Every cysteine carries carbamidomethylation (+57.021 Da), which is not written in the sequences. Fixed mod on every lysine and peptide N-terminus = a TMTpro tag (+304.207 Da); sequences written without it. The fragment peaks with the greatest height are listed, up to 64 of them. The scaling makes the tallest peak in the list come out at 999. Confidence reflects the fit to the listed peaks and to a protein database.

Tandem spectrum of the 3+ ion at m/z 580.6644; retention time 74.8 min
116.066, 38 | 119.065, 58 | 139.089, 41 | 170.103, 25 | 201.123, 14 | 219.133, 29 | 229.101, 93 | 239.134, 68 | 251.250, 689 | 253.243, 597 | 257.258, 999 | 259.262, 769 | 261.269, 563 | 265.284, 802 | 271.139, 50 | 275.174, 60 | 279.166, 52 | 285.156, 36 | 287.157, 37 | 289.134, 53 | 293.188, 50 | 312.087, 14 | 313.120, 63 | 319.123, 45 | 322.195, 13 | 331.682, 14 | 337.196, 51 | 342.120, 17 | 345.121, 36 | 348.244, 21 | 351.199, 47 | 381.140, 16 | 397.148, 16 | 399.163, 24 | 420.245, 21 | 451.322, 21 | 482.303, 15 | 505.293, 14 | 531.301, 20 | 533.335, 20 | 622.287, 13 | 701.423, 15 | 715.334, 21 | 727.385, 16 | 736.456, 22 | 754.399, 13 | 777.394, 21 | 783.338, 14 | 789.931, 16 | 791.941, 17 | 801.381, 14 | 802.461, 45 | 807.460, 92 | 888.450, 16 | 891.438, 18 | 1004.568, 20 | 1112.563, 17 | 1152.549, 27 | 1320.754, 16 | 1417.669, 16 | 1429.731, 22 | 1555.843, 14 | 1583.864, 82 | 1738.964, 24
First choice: DLEDGGLERK - probable, 90%
Mods: only the fixed ones
Chemical formula: C62[13C]14H128N16[15N]4O25
Mass error: +0.2 ppm
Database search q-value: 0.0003
Measured neutral mass: 1738.971 Da
Ion assignments:
- y1 +K, 451.322
- y3 +ER, 736.456
- y6²⁺ +GGL, 482.303
- y9 +LED, 1320.754
- b1 +D, 420.245
- b2 +L, 533.335
- b4 +ED, 777.394
- b6 +GG, 891.438
- y7-NH3²⁺, 531.301

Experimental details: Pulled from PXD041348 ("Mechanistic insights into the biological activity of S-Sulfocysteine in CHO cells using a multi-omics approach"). The sample analysed here came from Cricetulus griseus. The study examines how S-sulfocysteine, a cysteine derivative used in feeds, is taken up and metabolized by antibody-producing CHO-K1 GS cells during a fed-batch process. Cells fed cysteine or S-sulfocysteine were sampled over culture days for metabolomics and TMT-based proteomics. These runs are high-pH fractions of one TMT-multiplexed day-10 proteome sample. Sample conditions: run type: fraction series; strain: CHO-K1 GS; material: cells; extract: tryptic peptides, high pH reversed-phase fraction; fraction: fraction 1. Proteins were proteolysed with trypsin. The measurements were made on timsTOF Pro.